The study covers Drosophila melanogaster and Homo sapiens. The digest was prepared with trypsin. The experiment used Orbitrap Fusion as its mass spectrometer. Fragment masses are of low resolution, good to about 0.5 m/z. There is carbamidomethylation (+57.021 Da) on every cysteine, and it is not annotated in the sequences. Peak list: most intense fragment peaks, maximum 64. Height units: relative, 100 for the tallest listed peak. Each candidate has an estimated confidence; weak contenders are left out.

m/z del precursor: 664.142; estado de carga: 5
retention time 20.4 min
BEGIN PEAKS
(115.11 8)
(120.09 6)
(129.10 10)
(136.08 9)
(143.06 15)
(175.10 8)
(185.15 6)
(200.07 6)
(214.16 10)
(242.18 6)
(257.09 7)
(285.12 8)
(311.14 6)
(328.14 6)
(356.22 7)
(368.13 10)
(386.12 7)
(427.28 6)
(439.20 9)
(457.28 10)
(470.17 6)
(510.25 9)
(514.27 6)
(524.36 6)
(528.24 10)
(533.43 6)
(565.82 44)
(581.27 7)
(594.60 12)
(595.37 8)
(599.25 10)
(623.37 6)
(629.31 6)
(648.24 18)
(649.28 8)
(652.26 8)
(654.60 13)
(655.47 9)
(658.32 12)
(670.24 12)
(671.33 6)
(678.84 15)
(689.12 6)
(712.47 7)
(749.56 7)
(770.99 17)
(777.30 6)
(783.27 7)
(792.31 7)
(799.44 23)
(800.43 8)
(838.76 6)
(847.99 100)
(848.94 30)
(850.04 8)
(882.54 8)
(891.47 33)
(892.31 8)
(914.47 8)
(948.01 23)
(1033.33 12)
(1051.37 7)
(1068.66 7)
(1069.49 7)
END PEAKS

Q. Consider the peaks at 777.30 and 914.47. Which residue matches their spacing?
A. For a gap of 137.17, the match is histidine (H), with residue mass 137.06.

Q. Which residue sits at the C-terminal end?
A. R, that is, arginine.

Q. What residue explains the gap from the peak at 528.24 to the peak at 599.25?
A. Delta = 71.01; match: alanine (A) (residue mass 71.04).

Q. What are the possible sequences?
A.
- AAATAAAAAIAAQQAGILSPGPSPAHHHEPTTSSR (prob. 99%)

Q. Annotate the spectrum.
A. 115.11 is a2 | 143.06 is b2 | 175.10 is y1 | 214.16 is b3 | 368.13 is b5-H2O | 386.12 is b5 | 439.20 is b6-H2O | 457.28 is b6 | 510.25 is b7-H2O | 528.24 is b7 | 581.27 is b8-H2O | 594.60 is y17^3 or y10^2 | 599.25 is b8 | 648.24 is y6 | 649.28 is y6 iso1 | 652.26 is b9-H2O | 670.24 is b9 or y19^3 | 678.84 is y12^2 | 770.99 is y14^2 | 777.30 is y7 | 783.27 is b10 | 799.44 is y15^2 | 847.99 is y16^2 | 882.54 is y17-H2O^2 | 891.47 is y17^2 | 914.47 is y8 | 948.01 is y18^2 | 1033.33 is y20^2 or y9-H2O | 1051.37 is y9 | 1068.66 is y21^2

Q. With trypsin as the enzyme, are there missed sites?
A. It has none.

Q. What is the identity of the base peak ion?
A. Peak m/z 847.99 -> y16^2: the last 16 residues (PGPSPAHHHEPTTSSR), charge 2+.

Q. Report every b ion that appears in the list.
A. b2, b3, b5, b6, b7, b8 and b10.

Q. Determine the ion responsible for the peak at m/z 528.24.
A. The peak at m/z 528.24 is assigned to b7, which represents the first 7 residues (AAATAAA), charge 1+.